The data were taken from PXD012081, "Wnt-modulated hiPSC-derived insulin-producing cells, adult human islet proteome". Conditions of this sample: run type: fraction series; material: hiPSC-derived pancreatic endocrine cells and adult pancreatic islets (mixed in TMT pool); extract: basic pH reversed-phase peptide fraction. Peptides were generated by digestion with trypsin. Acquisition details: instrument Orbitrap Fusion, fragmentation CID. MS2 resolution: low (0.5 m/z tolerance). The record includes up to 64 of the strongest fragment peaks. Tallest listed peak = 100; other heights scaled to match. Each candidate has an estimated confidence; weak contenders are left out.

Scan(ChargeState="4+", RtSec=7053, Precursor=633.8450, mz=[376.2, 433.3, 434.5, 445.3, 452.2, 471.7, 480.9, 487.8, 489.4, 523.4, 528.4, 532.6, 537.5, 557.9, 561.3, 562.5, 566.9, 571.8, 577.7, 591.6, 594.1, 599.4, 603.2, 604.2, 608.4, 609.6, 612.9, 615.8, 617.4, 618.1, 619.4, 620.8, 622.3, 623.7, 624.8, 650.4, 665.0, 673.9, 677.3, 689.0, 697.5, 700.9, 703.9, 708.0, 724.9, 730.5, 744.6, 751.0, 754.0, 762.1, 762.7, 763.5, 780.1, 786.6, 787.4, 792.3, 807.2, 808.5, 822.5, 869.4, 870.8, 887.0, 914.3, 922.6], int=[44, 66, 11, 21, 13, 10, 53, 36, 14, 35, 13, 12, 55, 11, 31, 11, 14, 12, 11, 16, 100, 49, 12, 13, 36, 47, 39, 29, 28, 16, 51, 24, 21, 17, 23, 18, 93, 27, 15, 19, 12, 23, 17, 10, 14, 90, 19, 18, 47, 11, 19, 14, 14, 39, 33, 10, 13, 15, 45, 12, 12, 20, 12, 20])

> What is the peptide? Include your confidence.
[+229.1629]-EGTQEEAASTLLLAEAQQGK[+229.1629]
Conf.: 99%
Other possibilities: none found

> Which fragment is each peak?
y1 376.2, y2 433.3, y3 561.3, y7^2 480.9, y10^2 650.4, y11^2 700.9, y12^2 744.6, y13^2 780.1, b10^2 617.4, b11^2 673.9, b12^2 730.5, b14^2 822.5, b15^2 887.0, b16^2 922.6, b10-H2O^2 608.4, b11-H2O^2 665.0, y2 iso1 434.5, y3 iso1 562.5

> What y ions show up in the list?
y1, y2, y3, y7, y10, y11, y12 and y13.